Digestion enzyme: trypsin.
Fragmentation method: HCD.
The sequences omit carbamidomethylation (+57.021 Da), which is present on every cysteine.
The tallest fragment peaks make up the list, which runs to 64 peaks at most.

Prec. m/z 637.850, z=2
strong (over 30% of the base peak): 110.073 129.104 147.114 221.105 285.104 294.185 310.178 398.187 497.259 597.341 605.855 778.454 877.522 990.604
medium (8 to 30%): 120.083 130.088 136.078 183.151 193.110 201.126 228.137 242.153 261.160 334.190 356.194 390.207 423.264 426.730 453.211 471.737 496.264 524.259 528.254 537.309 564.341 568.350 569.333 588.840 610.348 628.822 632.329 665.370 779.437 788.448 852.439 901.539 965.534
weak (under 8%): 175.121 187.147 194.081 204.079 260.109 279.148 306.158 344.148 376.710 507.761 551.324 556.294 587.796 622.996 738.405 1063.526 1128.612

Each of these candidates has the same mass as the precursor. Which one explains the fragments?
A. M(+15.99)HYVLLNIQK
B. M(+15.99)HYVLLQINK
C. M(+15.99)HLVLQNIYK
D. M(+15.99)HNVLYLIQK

Final answer: C, M(+15.99)HLVLQNIYK.

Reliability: 0.90
Fragment ions: immonium H at 110.073, y1-H2O at 129.104, y1-NH3 at 130.088, immonium Y at 136.078, y1 at 147.114, b2-CH4SO at 221.105, int NI at 228.137, int LQ at 242.153, b2 at 285.104, y2 at 310.178, b3-CH4SO at 334.190, int LQN at 356.194, b3 at 398.187, y3 at 423.264, b7^2 at 426.730, b4 at 497.259, y4 at 537.309, b9-NH3^2 at 556.294, y9^2 at 564.341, prec-CH4SO^2 at 605.855, b5 at 610.348, y5 at 665.370, b6 at 738.405, y6 at 778.454, b7-CH4SO at 788.448, b7 at 852.439, y7 at 877.522, b8-CH4SO at 901.539, b8 at 965.534, y8 at 990.604, b9 at 1128.612